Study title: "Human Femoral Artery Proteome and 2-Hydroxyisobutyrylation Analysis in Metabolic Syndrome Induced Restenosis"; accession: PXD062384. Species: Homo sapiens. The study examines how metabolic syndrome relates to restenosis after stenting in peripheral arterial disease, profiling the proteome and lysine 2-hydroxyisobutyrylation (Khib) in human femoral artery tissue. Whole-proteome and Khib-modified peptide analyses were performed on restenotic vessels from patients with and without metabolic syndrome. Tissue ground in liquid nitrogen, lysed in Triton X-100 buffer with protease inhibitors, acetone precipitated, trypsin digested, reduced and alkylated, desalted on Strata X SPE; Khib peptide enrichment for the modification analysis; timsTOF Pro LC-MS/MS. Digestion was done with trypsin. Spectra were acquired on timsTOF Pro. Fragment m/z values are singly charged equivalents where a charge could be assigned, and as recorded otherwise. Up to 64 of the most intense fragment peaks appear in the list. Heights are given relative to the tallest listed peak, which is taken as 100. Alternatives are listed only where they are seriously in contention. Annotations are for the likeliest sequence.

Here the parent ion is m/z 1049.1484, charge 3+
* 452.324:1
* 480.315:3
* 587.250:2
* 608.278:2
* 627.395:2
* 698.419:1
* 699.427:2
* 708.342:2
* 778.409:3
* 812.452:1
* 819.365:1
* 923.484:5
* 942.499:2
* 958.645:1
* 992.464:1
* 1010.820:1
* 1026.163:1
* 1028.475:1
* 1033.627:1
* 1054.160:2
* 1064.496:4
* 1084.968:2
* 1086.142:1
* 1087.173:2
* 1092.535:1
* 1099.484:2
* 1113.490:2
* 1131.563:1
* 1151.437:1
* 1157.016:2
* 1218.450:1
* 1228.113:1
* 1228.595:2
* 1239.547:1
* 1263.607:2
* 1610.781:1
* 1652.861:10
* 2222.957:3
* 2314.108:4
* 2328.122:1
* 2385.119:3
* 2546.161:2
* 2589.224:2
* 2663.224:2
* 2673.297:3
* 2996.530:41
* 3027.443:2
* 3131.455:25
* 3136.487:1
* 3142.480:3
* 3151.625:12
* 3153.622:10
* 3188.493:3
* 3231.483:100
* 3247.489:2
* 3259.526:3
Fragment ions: 608.278 (y5) | 1239.547 (y11) | 2222.957 (y19) | 923.484 (b8) | 778.409 (b7-NH3)
Likeliest peptide: ELLENPVQPINDM(ox)SYFGC(cam)LDSVMENSK, possible, 60%